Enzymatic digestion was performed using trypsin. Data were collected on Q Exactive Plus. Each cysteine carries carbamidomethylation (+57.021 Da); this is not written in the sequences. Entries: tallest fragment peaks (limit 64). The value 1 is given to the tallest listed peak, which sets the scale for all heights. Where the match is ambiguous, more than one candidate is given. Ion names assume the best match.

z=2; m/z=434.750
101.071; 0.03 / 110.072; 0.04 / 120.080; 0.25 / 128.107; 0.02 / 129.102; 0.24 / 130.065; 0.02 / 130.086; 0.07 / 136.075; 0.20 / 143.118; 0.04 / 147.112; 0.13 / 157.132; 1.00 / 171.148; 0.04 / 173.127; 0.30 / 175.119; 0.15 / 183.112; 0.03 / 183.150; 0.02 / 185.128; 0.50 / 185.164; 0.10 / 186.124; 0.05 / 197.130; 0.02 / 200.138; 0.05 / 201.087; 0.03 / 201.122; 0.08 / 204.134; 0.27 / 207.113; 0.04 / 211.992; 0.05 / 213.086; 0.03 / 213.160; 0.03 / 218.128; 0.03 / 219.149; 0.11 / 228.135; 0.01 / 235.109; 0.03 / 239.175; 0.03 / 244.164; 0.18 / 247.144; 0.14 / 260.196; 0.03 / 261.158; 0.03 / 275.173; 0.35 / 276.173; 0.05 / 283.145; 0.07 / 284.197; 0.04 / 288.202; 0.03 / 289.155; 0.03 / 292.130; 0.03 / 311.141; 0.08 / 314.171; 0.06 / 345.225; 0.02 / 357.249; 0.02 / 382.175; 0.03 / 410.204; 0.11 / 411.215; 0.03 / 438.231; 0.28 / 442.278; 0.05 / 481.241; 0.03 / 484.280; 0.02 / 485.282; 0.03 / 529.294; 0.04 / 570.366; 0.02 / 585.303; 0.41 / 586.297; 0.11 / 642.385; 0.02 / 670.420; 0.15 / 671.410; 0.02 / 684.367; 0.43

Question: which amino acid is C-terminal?
Lysine, symbol K.

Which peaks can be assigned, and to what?
157.13 a2 | 185.13 b2 | 684.37 y6 | 585.30 y5 | 275.17 y3 | 438.23 y4 | 204.13 y2 | 120.08 imm(F) | 129.10 y1-H2O | 136.08 imm(Y) | 247.14 internal VF | 147.11 y1 | 410.20 internal VFY | 219.15 internal VF-CO | 185.16 internal LV-CO | 311.14 internal FY | 283.15 internal FY-CO | 130.09 y1-NH3 | 186.12 y2-H2O | 284.20 b3 | 207.11 internal YA-CO | 481.24 internal VFYA | 235.11 internal YA | 213.16 internal LV | 382.18 internal FYA | 292.13 internal YAG

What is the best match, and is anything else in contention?
ALVFYAGK 99%

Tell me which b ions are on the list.
b2 and b3.